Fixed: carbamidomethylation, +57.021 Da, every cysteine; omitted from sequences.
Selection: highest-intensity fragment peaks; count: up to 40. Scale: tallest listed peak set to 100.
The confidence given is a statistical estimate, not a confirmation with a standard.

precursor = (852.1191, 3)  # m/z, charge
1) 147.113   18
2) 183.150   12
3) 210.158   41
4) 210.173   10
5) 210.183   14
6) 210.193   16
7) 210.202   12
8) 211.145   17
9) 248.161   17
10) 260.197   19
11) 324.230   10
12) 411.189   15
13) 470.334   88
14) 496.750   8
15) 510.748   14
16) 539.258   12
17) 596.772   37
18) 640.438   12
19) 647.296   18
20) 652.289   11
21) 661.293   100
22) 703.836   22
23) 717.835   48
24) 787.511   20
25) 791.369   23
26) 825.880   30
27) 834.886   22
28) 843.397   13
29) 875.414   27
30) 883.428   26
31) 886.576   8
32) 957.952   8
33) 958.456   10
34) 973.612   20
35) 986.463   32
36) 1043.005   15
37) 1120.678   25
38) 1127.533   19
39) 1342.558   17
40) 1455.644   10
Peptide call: RPQTVEGDHGDEIFSVFGIPLLK
Probability: 98%
Not ruled out: nothing close
Modifications: none; Formula: C116H180N30O35; Mass error: +5.0 ppm; Backbone bonds with an ion: 14 of 22; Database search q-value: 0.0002; Taxon: Mus musculus
What each peak is: 147.11 -> y1; 183.15 -> int IP-28; 211.15 -> int IP; 260.20 -> y2; 324.23 -> int IPL; 470.33 -> y4; 510.75 -> b9(2+); 539.26 -> b10(2+); 596.77 -> b11(2+); 640.44 -> y6; 652.29 -> b12-18(2+); 661.29 -> b12(2+); 717.84 -> b13(2+); 787.51 -> y7; 791.37 -> b14(2+); 825.88 -> b15-18(2+); 834.89 -> b15(2+); 875.41 -> b16-18(2+); 883.43 -> b8; 886.58 -> y8; 957.95 -> b17(2+); 958.46 -> b17(2+)+i; 973.61 -> y9; 986.46 -> b18(2+); 1043.01 -> b19(2+); 1120.68 -> y10

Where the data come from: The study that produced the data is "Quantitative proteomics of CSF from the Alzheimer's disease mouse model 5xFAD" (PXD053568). In terms of species, the sample is from Mus musculus. Sample conditions: material: cerebrospinal fluid. The peptides result from digestion with trypsin. Instrument used: Q Exactive HF. Fragmentation used: HCD.